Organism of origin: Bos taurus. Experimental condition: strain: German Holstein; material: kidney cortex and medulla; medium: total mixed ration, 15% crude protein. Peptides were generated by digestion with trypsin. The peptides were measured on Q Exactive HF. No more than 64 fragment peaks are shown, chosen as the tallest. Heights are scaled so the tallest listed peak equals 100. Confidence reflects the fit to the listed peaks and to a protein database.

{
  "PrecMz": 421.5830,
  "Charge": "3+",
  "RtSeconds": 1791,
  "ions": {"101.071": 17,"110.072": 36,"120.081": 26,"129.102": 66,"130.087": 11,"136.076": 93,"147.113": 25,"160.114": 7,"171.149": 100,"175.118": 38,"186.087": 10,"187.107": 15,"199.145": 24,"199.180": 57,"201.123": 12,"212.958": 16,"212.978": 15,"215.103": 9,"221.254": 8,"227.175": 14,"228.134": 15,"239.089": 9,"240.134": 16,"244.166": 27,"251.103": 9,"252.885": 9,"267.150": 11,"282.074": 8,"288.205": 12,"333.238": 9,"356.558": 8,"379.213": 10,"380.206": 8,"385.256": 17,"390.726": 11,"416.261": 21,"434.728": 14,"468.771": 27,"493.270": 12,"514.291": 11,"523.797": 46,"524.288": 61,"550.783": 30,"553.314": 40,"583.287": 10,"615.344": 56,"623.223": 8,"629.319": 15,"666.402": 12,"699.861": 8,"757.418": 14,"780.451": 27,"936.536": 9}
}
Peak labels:
* 175.118 = y1
* 288.205 = y2
* 416.261 = y3
* 553.314 = y4
* 666.402 = y5
* 780.451 = y6
* 390.726 = y6^2
* 936.536 = y8
* 468.771 = y8^2
* 199.145 = b2
* 524.288 = y9-17^2
* 171.149 = a2
* 101.071 = imm(Q)
* 110.072 = imm(H)
Candidates:
1) VVQGVNLHQIR (0.99)
Formula: C55H95N19O15
Calculated monoisotopic mass: 1261.7255 Da
Share of listed intensity explained: 36%
Bonds covered: 8 of 10
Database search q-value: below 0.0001
Source protein: FGGY carbohydrate kinase domain-containing protein (FGGY, A0AAA9TQQ4)
Measured neutral mass: 1261.727 Da
Order not shown by the fragments: G4-V5